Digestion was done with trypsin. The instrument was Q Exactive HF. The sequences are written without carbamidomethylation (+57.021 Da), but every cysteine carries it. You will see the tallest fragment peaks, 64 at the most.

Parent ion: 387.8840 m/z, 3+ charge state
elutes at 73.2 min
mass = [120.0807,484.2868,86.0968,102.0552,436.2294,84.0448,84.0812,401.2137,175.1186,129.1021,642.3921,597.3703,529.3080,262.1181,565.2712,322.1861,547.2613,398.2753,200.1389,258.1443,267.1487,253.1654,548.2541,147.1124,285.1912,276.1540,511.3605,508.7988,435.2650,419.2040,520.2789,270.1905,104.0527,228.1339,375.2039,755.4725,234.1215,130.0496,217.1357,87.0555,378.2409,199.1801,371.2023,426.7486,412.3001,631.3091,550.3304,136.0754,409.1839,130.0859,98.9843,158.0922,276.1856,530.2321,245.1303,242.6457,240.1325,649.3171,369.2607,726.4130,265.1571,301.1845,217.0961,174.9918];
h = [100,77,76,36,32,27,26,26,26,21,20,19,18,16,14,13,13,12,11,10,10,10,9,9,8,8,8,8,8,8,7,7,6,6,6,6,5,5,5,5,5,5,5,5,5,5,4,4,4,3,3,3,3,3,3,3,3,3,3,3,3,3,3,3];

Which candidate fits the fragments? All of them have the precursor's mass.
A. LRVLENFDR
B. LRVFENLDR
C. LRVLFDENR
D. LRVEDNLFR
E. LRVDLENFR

E = LRVDLENFR. b and y ions that find a matching peak: 3 for A, 3 for B, 3 for C, 5 for D and 10 for E.

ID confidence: 99%
Assignments: imm E-H2O at 84.0448, imm L/I at 86.0968, imm N at 87.0555, imm E at 102.0552, imm F at 120.0807, y1-NH3 at 158.0922, y1 at 175.1186, int NF-CO at 234.1215, b4(2+) at 242.6457, b2-NH3 at 253.1654, int NF at 262.1181, b2 at 270.1905, y2 at 322.1861, b3 at 369.2607, int RVD at 371.2023, y3-NH3 at 419.2040, y3 at 436.2294, b4 at 484.2868, y4-H2O at 547.2613, y4 at 565.2712, b5 at 597.3703, b6 at 726.4130
Apparently also in the isolation window: KLVGLEMIEK (3+, m/z 387.23): y1 at 147.1124, y2 at 276.1540, b4 at 398.2753, b5 at 511.3605, y4 at 520.2789, y5 at 649.3171